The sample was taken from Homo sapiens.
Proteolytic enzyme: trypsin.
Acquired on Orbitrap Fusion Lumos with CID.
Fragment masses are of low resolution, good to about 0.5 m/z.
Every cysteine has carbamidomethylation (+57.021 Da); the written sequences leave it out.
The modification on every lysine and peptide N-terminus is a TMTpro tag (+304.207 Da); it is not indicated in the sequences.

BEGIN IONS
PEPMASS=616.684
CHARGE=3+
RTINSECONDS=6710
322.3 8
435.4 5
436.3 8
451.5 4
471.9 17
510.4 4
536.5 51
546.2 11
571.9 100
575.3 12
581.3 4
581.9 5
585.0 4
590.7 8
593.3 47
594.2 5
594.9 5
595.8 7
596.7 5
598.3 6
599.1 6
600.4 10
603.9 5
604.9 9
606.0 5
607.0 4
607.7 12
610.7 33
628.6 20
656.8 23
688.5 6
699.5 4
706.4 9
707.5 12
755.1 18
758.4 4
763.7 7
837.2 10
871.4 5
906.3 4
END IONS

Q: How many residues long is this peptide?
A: Residues: 14.

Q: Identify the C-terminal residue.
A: Residue: arginine (R).

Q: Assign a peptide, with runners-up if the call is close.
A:
1) PWIGLAEALGTLM(ox)R: near certain

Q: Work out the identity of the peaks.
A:
y2	322.3
y3	435.4
b6++	471.9
y4 or b7++	536.5
y10++	546.2
b8++	571.9
y5-H2O	575.3
y5	593.3
y5 13C	594.2
p-H2O+++	610.7
b9++	628.6
b10++	656.8
y6-H2O	688.5
y6	706.4
b11++	707.5
b12-H2O++	755.1
b4	758.4

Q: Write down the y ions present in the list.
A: y2, y3, y5, y6 and y10.

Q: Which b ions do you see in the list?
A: b4, b6, b8, b9, b10 and b11.

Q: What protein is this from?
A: D-3-phosphoglycerate dehydrogenase (PHGDH, O43175), residues 331 to 344.

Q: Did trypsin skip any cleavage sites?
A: No site was missed.